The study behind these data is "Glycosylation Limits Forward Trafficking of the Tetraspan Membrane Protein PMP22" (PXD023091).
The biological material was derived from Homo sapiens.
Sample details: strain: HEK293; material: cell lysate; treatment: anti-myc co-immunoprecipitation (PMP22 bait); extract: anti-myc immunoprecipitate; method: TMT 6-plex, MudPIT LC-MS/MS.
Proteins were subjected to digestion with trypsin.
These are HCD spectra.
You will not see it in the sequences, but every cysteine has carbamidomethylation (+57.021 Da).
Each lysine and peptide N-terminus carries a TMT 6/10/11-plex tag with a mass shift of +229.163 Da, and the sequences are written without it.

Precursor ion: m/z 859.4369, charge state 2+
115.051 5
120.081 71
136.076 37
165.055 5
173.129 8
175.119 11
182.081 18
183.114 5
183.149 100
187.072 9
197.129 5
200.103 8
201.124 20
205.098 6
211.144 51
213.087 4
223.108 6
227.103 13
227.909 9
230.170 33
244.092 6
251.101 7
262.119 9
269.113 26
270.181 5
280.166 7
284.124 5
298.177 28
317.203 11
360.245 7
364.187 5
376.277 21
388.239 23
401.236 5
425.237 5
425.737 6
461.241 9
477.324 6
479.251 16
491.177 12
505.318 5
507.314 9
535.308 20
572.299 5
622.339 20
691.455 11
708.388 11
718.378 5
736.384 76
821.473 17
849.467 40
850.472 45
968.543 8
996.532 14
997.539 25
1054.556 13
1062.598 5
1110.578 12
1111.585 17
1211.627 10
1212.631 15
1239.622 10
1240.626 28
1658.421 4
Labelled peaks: 182.08 -> y1 +Y | 269.11 -> y2 +S | 479.25 -> y4 +PL | 317.20 -> b1 +S | 388.24 -> b2 +A | 535.31 -> b3 +F | 622.34 -> b4 +S | 736.38 -> b5 +N | 849.47 -> b6 +L | 996.53 -> b7 +F | 1110.58 -> b9 +GG | 1239.62 -> b10 +E | 251.10 -> y2-H2O | 364.19 -> y3-H2O | 461.24 -> y4-H2O | 718.38 -> b5-H2O | 360.25 -> a2 | 507.31 -> a3 | 708.39 -> a5 | 821.47 -> a6 | 968.54 -> a7 | 1211.63 -> a10 | 115.05 -> GG internal | 173.13 -> LS-CO internal | 183.11 -> LS-H2O internal | 183.15 -> PL-CO internal | 187.07 -> GE internal | 201.12 -> LS internal | 205.10 -> FG internal | 211.14 -> PL internal | 227.10 -> EP internal | 244.09 -> GGE internal | 262.12 -> FGG internal | 280.17 -> PLS-H2O internal | 284.12 -> GEP internal | 298.18 -> PLS internal | 120.08 -> imm(F) | 136.08 -> imm(Y) | 230.17 -> tag ion
Rank 1: SAFSNLFGGEPLSY, probability 99%
Mods: only the fixed ones
Monoisotopic mass: 1716.8562 Da
Precursor error: +1.8 ppm
Share of listed intensity explained: 74%
Cleavages seen: 11 of 13
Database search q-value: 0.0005
Measured neutral mass: 1716.859 Da
Cleavage: one end was not made by the enzyme
Residues whose order the peaks leave open: P11-L12